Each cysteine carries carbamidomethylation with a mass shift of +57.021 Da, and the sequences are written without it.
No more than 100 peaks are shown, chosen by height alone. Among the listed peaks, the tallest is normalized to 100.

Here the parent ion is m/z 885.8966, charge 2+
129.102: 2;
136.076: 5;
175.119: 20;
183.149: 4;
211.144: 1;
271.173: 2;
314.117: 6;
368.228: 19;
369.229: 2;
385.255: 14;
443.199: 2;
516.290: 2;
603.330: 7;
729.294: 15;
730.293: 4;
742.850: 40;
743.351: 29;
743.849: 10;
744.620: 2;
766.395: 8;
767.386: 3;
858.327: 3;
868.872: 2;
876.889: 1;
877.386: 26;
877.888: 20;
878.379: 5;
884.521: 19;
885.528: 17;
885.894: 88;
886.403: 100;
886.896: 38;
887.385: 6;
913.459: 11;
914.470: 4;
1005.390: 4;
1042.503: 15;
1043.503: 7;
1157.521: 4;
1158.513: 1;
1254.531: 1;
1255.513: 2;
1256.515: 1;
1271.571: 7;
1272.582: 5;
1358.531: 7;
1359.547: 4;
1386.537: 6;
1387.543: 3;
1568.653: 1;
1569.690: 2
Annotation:
Y immonium 136.076
y1 175.119
int(PL-28) 183.149
int(PL) 211.144
y2-17 271.173
y3-17 368.228
y3-17 isotope 369.229
y3 385.255
int(DGRN) 443.199
y4 516.290
y5 603.330
b7 729.294
b7 isotope 730.293
y12^2+ 742.850
y12^2+ isotope 743.351
y12^2+ 2nd isotope 743.849
y6 766.395
b8 858.327
parent-18^2+ 876.889
parent-17^2+ 877.386
parent-17^2+ isotope 877.888
parent^2+ 885.894
parent^2+ isotope 886.403
y7 913.459
y7 isotope 914.470
b9 1005.390
y8 1042.503
y8 isotope 1043.503
y9 1157.521
y10-17 1254.531
b11 1255.513
b11 isotope 1256.515
y10 1271.571
y10 isotope 1272.582
b12 1386.537
b12 isotope 1387.543
Rank 1: NGDGRNDEFYSMPLR [0.99]
Molecular formula: C74H111N23O26S
Monoisotopic mass: 1769.7791 Da
Error: -0.3 ppm
Explained intensity: 81%
Backbone bonds with an ion: 10 of 14

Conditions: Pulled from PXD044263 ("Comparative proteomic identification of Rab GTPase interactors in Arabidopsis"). Organism of origin: Arabidopsis thaliana. Liquid-grown seedling roots treated with NAA; DTSSP crosslinking, microsome solubilisation in CHAPS, anti-GFP magnetic bead co-IP; short SDS-PAGE, in-gel trypsin digestion; C18 nanoLC 60 min gradient, Q Exactive HF, top-12 HCD. Sample conditions: strain: Col-0; material: roots; treatment: naphthyl acetic acid; dose: 5 µM; time: 3 days after treatment (17 days growth); medium: 0.3x Murashige and Skoog, 1% sucrose, liquid; extract: anti-GFP co-immunoprecipitation of crosslinked microsomes. Protease: trypsin.